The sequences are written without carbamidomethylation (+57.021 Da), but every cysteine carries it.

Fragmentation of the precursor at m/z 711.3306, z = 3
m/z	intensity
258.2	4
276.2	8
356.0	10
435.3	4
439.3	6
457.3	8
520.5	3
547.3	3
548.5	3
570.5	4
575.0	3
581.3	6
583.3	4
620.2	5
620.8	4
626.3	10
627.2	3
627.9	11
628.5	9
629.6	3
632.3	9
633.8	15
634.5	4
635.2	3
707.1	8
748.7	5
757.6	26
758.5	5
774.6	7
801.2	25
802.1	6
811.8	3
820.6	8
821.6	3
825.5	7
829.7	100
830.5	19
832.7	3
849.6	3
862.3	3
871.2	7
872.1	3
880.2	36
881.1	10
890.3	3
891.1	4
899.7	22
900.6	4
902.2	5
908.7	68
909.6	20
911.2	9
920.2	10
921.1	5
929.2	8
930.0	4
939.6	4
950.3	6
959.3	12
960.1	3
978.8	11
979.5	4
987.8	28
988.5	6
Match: GTGTGTGSTGTGGTTIDYRDEK
Confidence: near certain
Elemental formula: C85H138N26O38
Matched intensity: 54%
Cleavages seen: 11 of 21
Protein: Uncharacterized protein (Bd2212, Q6ML11)
Protein positions: 581-602
Organism: Bdellovibrio bacteriovorus
Order not fixed by the main ion series: G1-T2, G10-T11, G12-I16, D17-D20, E21-K22
Peaks accounted for: y2-H2O 258.2 | y2 276.2 | y5(2+) or b5-H2O 356.0 | b6-H2O 457.3 | y11(2+) 627.9 | y13(2+) 707.1 | y14(2+) 757.6 | y15(2+) 801.2 | y6 825.5 | y16(2+) 829.7 | y17(2+) 880.2 | y18(2+) 908.7 | b20-H2O(2+) 920.2 | y19(2+) 959.3 | y20(2+) 987.8

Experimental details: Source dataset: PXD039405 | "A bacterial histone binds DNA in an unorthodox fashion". Proteolysis was carried out with trypsin. Ion dissociation was performed by CID. Expect fragment mass errors of up to 0.5 m/z.